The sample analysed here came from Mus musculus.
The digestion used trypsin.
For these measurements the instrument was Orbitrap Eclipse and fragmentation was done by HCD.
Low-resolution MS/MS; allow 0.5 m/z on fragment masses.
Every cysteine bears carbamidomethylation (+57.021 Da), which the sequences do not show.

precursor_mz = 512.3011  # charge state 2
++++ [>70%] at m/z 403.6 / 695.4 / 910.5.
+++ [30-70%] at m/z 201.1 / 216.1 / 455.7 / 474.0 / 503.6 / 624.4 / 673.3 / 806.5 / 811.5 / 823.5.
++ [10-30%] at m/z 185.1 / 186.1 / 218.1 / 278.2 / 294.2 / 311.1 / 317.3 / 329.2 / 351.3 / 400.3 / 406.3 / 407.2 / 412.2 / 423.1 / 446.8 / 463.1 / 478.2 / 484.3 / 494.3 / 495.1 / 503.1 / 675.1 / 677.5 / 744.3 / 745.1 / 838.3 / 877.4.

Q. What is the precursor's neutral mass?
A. Applying (m/z − 1.00728) × 2 yields 1022.588 Da.

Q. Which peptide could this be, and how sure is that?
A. ISQALGHVAK (0.99)

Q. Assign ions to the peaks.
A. 218.1 y2, 317.3 y3, 624.4 y6, 695.4 y7, 823.5 y8, 412.2 y8²⁺, 910.5 y9, 455.7 y9²⁺, 201.1 b2, 329.2 b3, 400.3 b4, 806.5 b8, 877.4 b9, 494.3 y5-NH3, 311.1 b3-H2O, 503.6 precursor-H2O²⁺

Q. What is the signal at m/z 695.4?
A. What appears at m/z 695.4 is y7, namely the last 7 residues (ALGHVAK), charge 1+.